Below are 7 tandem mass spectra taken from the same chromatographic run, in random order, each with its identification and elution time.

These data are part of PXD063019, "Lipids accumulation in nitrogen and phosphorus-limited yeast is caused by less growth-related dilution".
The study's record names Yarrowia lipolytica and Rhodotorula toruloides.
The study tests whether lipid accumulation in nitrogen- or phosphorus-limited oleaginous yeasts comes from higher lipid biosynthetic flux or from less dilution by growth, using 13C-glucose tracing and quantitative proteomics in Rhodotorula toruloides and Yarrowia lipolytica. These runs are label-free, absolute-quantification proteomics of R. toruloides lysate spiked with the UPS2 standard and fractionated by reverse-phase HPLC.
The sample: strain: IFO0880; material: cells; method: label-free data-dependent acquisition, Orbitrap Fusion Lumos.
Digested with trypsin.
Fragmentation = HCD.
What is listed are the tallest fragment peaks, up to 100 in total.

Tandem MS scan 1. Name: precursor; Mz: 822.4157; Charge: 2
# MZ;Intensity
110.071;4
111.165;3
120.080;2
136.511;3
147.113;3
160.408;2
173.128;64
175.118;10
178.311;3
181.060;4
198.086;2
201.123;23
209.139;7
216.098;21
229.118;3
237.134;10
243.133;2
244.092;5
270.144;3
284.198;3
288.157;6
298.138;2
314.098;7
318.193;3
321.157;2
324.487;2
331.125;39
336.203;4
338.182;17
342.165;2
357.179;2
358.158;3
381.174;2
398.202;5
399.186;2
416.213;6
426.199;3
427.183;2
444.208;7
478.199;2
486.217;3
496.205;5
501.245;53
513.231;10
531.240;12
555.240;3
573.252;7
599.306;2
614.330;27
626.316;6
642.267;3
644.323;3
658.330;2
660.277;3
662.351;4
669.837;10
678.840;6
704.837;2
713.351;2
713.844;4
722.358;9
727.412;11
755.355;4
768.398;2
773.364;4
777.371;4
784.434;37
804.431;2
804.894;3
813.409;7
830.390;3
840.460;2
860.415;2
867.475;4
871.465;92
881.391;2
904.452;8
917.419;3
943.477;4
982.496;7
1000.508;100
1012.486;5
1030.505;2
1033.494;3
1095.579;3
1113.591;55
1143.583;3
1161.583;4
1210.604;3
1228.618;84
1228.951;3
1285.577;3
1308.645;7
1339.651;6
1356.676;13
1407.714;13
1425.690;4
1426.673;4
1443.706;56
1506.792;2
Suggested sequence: SISQDLESGLIYYR
Certainty: 0.99
Ions assigned: 173.128 a(2); 175.118 y(1); 198.086 int. SQ-H2O; 201.123 b(2); 216.098 int. SQ; 229.118 int. DL; 243.133 int. LE; 244.092 int. QD; 270.144 b(3)-H2O; 284.198 int. GLI; 288.157 b(3); 321.157 y(2)-NH3; 331.125 int. SQD; 338.182 y(2); 357.179 int. QDL; 358.158 int. DLE; 398.202 b(4)-H2O; 399.186 b(4)-NH3; 416.213 b(4); 444.208 int. ISQD; 486.217 int. QDLE; 501.245 y(3); 513.231 b(5)-H2O; 531.240 b(5); 614.330 y(4); 626.316 b(6)-H2O; 644.323 b(6); 669.837 y(11)-H2O++; 678.840 y(11)++; 713.351 y(12)-H2O++; 713.844 y(12)-NH3++; 722.358 y(12)++; 727.412 y(5); 755.355 b(7)-H2O; 773.364 b(7); 784.434 y(6); 813.409 precursor-H2O++; 871.465 y(7); 917.419 b(9); 982.496 y(8)-H2O; 1000.508 y(8); 1012.486 b(10)-H2O; 1030.505 b(10); 1095.579 y(9)-H2O; 1113.591 y(9); 1143.583 b(11); 1210.604 y(10)-H2O; 1228.618 y(10); 1339.651 y(11)-NH3; 1356.676 y(11); 1425.690 y(12)-H2O; 1426.673 y(12)-NH3; 1443.706 y(12)
Recorded at 72.6 min

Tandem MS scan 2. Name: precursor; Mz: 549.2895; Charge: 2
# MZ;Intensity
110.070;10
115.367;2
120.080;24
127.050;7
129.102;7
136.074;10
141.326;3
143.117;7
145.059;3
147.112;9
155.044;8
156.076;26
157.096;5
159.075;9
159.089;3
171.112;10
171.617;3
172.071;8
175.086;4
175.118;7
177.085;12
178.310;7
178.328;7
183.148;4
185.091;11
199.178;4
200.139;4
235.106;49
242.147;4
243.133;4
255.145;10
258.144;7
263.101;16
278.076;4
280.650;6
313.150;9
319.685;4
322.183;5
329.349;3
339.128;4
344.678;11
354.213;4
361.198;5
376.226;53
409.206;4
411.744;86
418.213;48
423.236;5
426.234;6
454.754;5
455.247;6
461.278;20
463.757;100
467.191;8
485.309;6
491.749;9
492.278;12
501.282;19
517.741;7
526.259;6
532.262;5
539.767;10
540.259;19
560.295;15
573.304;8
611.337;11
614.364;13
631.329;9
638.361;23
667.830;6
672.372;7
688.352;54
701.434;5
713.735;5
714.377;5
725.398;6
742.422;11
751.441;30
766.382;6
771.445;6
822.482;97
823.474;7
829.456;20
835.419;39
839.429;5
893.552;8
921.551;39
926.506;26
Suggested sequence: GNPSQIFVVH
Certainty: 0.99
Ions assigned: 110.070 imm. H; 120.080 imm. F; 155.044 b(2)-NH3; 156.076 y(1); 172.071 b(2); 255.145 y(2); 313.150 int. PSQ; 339.128 b(4)-NH3; 354.213 y(3); 426.234 int. PSQI; 454.754 y(8)-H2O++; 455.247 y(8)-NH3++; 463.757 y(8)++; 467.191 b(5)-NH3; 501.282 y(4); 573.304 int. PSQIF; 614.364 y(5); 672.372 int. PSQIFV; 725.398 y(6)-NH3; 742.422 y(6); 829.456 y(7); 926.506 y(8)
Recorded at 53.9 min

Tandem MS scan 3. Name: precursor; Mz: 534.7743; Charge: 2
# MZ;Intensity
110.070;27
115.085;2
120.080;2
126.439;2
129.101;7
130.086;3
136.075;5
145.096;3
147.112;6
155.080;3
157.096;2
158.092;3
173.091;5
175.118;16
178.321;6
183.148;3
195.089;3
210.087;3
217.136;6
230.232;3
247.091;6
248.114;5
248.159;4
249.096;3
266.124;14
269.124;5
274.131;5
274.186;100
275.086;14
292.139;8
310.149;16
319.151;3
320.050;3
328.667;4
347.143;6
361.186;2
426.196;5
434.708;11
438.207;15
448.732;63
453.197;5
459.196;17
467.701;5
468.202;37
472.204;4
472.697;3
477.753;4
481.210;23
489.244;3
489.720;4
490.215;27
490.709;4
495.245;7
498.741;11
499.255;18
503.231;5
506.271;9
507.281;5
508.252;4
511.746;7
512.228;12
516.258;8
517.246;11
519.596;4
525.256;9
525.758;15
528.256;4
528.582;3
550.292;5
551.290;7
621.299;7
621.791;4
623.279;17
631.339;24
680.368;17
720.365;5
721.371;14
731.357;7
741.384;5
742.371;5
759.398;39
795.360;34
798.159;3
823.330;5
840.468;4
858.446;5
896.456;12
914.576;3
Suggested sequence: ATHQLEDVR
Certainty: 0.99
Ions assigned: 110.070 imm. H; 145.096 a(2); 155.080 b(2)-H2O; 158.092 y(1)-NH3; 173.091 b(2); 175.118 y(1); 266.124 int. HQ; 274.186 y(2); 292.139 b(3)-H2O; 310.149 b(3); 438.207 b(4); 448.732 y(7)++; 499.255 y(8)++; 508.252 int. HQLE; 551.290 b(5); 631.339 y(5); 741.384 y(6)-H2O; 742.371 y(6)-NH3; 759.398 y(6); 795.360 b(7); 896.456 y(7)
Recorded at 27.3 min

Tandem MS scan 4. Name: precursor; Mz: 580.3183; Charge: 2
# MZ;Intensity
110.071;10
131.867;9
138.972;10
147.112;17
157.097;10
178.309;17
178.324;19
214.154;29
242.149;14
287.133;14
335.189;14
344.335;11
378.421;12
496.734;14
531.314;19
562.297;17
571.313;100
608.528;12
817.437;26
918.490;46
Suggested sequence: QLTGQTPVTSK
Certainty: 0.99
Ions assigned: 147.112 y(1); 214.154 a(2); 242.149 b(2); 287.133 int. TGQ; 335.189 y(3); 531.314 y(5); 571.313 precursor-H2O++; 817.437 y(8); 918.490 y(9)
Recorded at 25.3 min

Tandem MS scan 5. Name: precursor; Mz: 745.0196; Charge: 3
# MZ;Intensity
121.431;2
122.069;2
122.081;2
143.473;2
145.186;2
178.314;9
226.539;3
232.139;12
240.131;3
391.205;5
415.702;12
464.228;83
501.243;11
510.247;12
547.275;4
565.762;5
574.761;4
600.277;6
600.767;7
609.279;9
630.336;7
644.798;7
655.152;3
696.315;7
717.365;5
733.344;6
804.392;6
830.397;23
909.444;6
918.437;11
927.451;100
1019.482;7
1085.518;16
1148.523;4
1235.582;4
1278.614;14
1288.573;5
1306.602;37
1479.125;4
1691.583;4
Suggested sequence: SFRPAASSNTESAPPADSLDGR
Certainty: 0.99
Ions assigned: 232.139 y(2); 391.205 b(3); 415.702 y(8)++; 464.228 y(9)++; 501.243 b(10)-H2O++; 510.247 b(10)++; 547.275 y(5); 565.762 b(11)-H2O++; 574.761 b(11)++; 609.279 b(12)-H2O++; 630.336 b(6); 644.798 b(13)-H2O++; 717.365 b(7); 733.344 y(7); 804.392 b(8); 830.397 y(8); 909.444 y(9)-H2O; 918.437 b(9); 927.451 y(9); 1019.482 b(10); 1085.518 y(11); 1148.523 b(11); 1235.582 b(12); 1288.573 b(13)-H2O; 1306.602 b(13)
Recorded at 36.6 min

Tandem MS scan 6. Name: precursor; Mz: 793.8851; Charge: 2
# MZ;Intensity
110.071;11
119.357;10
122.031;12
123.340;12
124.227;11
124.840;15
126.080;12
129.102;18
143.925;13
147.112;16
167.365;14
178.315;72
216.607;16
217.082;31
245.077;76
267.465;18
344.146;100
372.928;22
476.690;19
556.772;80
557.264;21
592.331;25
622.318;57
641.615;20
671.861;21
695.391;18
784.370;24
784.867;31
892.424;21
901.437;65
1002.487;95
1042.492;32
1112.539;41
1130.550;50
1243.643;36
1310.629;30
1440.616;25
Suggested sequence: DEVLQTGHDGSSTIK
Certainty: 0.99
Ions assigned: 110.071 imm. H; 129.102 y(1)-H2O; 147.112 y(1); 217.082 a(2); 245.077 b(2); 344.146 b(3); 556.772 y(11)-H2O++; 557.264 y(11)-NH3++; 592.331 y(6); 622.318 y(12)++; 901.437 y(9); 1002.487 y(10); 1112.539 y(11)-H2O; 1130.550 y(11); 1243.643 y(12)
Recorded at 51.4 min

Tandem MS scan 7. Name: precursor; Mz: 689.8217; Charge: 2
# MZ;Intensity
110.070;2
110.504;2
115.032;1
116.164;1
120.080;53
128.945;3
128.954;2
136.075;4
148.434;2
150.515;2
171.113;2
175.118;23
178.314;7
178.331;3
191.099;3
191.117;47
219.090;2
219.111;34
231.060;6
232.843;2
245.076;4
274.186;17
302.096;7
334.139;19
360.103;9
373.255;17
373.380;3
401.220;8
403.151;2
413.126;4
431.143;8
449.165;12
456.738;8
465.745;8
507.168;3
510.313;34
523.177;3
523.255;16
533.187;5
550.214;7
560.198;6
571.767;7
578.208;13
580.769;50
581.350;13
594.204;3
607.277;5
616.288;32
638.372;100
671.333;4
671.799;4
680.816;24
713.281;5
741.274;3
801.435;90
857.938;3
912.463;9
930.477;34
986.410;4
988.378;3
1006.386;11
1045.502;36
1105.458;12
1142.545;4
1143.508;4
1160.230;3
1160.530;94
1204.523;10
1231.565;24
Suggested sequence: FADDEYGAHVVR
Certainty: 0.99
Ions assigned: 110.070 imm. H; 120.080 imm. F; 136.075 imm. Y; 175.118 y(1); 191.117 a(2); 219.111 b(2); 231.060 int. DD; 245.076 int. DE; 274.186 y(2); 302.096 int. ADD; 334.139 b(3); 360.103 int. DDE; 373.255 y(3); 401.220 y(7)++; 449.165 b(4); 456.738 y(8)-H2O++; 465.745 y(8)++; 510.313 y(4); 523.255 y(9)++; 550.214 a(5); 560.198 b(5)-H2O; 571.767 y(10)-H2O++; 578.208 b(5); 580.769 y(10)++; 581.350 y(5); 607.277 y(11)-H2O++; 616.288 y(11)++; 638.372 y(6); 680.816 precursor-H2O++; 713.281 a(6); 741.274 b(6); 801.435 y(7); 912.463 y(8)-H2O; 930.477 y(8); 988.378 b(9)-H2O; 1006.386 b(9); 1045.502 y(9); 1105.458 b(10); 1143.508 y(10)-NH3; 1160.530 y(10); 1204.523 b(11); 1231.565 y(11)
Recorded at 38.1 min